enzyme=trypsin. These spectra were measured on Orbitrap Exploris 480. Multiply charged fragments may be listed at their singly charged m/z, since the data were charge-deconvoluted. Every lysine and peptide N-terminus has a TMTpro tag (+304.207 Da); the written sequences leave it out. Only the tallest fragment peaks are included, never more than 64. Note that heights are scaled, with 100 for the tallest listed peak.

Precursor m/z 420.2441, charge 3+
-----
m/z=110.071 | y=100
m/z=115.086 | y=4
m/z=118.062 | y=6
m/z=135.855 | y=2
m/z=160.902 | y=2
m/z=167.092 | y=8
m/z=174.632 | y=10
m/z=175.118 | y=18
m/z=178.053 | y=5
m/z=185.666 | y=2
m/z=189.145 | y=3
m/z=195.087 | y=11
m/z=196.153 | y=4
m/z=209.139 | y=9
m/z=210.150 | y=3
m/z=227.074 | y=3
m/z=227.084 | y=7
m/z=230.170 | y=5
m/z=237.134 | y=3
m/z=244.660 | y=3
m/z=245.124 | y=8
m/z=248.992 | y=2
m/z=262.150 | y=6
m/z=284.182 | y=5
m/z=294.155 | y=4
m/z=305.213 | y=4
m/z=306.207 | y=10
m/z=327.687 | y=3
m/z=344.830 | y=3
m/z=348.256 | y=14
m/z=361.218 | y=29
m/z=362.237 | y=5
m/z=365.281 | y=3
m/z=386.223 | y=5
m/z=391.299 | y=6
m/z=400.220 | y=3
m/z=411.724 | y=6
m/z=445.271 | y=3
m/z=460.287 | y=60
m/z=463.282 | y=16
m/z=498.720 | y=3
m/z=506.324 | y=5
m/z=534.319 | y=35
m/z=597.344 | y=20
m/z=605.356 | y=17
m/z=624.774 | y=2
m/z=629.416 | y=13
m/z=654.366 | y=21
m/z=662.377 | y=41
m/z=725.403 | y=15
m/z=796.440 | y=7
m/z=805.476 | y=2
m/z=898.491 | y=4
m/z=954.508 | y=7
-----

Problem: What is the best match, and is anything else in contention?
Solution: GTAAGHVVSR
Est. probability: 0.99

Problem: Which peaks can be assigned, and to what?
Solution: 110.071 (Imm-H); 167.092 (int. GH-CO); 175.118 (y1); 195.087 (int. GH); 209.139 (int. HV-CO); 237.134 (int. HV); 245.124 (y2-NH3); 262.150 (y2); 294.155 (int. GHV); 305.213 (whole tag); 327.687 (y6²⁺); 361.218 (y3); 362.237 (b1); 400.220 (b6²⁺); 445.271 (b2-H2O); 460.287 (y4); 463.282 (b2); 506.324 (a3); 534.319 (b3); 597.344 (y5); 605.356 (b4); 654.366 (y6); 662.377 (b5); 725.403 (y7); 796.440 (y8)

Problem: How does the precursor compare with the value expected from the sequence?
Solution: Theory gives m/z 420.2444; the error is then -0.8 ppm.

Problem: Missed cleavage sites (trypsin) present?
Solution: It has none.